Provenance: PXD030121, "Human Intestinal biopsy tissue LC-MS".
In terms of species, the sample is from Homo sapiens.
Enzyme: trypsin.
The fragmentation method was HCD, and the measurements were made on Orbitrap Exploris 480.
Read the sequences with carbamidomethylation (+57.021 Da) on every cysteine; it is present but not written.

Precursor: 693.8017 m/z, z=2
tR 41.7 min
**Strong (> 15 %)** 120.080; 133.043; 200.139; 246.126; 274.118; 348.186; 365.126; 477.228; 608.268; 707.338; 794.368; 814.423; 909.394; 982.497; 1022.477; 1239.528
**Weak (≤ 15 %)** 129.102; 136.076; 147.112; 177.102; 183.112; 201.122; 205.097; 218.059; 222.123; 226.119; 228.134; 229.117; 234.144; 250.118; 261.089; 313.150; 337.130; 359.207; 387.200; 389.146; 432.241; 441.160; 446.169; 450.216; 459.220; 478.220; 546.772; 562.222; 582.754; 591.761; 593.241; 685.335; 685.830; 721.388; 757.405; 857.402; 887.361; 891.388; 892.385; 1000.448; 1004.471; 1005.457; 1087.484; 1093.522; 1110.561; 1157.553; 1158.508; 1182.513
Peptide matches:
#1 FGCLDSVMENSK (99%)
Mods: only the fixed ones | Theoretical neutral mass: 1385.5955 Da | Bond coverage: 11 of 11 | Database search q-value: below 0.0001 | Precursor neutral mass: 1385.589 Da | Specificity: one end was not made by the enzyme | Residues whose order the peaks leave open: none
Ions assigned: y8 at 909.394, b3 at 365.126, y9 at 1022.477, imm. F at 120.080, y7 at 794.368, imm. C(cam) at 133.043, y5 at 608.268, y11 at 1239.528, int CL at 274.118, y6 at 707.338, y4 at 477.228, int CL-CO at 246.126, y3 at 348.186, int CLD at 389.146, a3 at 337.130, y10 at 1182.513, b2 at 205.097, int GC at 218.059, y2 at 234.144, y1 at 147.112, int LD-CO at 201.122, b5 at 593.241, a2 at 177.102, y10++ at 591.761, y8-H2O at 891.388, y9-H2O at 1004.471, int GCLD at 446.169, y4-H2O at 459.220, y1-H2O at 129.102, int ME at 261.089, y10-H2O++ at 582.754, y9-NH3 at 1005.457, int LD at 229.117